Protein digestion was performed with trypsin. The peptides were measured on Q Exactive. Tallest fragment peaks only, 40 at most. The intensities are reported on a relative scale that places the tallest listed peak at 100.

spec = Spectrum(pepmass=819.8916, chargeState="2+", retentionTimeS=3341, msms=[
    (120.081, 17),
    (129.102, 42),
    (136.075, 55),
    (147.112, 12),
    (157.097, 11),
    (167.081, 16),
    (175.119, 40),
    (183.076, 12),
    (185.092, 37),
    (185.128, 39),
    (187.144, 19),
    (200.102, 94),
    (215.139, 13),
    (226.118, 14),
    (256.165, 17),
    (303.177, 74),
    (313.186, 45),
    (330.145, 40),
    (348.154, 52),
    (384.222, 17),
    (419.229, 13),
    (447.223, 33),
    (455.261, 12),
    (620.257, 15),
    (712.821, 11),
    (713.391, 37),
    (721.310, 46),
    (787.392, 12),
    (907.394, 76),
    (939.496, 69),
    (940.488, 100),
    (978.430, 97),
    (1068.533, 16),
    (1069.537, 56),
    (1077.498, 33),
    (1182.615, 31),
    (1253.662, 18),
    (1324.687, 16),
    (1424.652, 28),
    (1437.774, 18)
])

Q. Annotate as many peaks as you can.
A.
  978.43 y8
  907.39 y7
  303.18 y2
  136.08 Imm-Y
  348.15 int. PSY
  721.31 y6
  175.12 y1
  330.15 int. PSY-18
  447.22 int. PSYV
  1077.50 y9
  1424.65 y12
  187.14 a2
  620.26 y5
  215.14 b2
  712.82 y12^2

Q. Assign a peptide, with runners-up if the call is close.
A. ITPSYVAWTSDDQR 99%

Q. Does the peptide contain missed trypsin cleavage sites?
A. None.

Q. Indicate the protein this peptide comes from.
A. Heat shock protein 70 (PANT1444_LOCUS8550, A0A7S0EHN2), residues 109 to 122.